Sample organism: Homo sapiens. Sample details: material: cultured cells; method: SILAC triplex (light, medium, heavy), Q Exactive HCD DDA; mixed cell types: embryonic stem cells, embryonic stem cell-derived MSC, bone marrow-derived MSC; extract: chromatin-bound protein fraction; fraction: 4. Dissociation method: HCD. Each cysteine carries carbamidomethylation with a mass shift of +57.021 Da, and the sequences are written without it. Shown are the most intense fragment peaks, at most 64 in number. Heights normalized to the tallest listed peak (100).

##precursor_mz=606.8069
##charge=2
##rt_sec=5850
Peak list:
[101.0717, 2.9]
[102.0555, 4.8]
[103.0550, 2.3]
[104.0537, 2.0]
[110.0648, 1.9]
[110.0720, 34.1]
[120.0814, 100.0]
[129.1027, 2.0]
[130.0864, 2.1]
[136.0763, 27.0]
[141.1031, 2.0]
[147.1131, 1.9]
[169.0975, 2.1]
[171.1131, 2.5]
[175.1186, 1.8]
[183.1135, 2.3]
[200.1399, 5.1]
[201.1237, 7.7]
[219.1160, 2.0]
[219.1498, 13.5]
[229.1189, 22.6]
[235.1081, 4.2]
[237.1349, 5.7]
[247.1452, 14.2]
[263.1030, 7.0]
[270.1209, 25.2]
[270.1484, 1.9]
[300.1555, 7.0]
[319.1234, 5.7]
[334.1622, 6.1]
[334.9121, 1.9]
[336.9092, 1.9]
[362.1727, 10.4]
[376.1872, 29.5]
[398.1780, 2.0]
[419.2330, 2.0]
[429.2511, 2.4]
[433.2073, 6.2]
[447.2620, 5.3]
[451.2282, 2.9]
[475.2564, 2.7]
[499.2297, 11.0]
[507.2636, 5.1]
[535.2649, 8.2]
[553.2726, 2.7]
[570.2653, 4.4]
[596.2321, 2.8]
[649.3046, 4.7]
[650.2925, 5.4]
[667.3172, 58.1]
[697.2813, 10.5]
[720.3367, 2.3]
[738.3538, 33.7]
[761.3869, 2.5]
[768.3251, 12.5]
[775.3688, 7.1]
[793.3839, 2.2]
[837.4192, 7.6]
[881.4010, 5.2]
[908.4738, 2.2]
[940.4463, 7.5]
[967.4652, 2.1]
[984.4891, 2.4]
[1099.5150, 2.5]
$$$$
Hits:
1. LDFVAPATGAHN	99%
PTMs: none
Calculated monoisotopic mass: 1211.5935 Da
Mass error: +4.7 ppm
Matched intensity: 75%
Backbone bonds with an ion: 9 of 11
Observed mass: 1211.599 Da
Peak labels: imm H at 110.0720, imm F at 120.0814, internal AP-CO at 141.1031, internal AP at 169.0975, internal VA at 171.1131, a2 at 201.1237, internal FV-CO at 219.1498, b2 at 229.1189, internal DF-CO at 235.1081, internal FV at 247.1452, internal DF at 263.1030, y2 at 270.1209, y7++ at 334.1622, internal DFV at 362.1727, b3 at 376.1872, y4 at 398.1780, internal DFVA at 433.2073, a4 at 447.2620, b4 at 475.2564, y5 at 499.2297, internal PATGAH at 535.2649, y6 at 570.2653, y7-H2O at 649.3046, y7-NH3 at 650.2925, y7 at 667.3172, y8-H2O at 720.3367, y8 at 738.3538, y9 at 837.4192, y10-NH3 at 967.4652, y10 at 984.4891, y11 at 1099.5150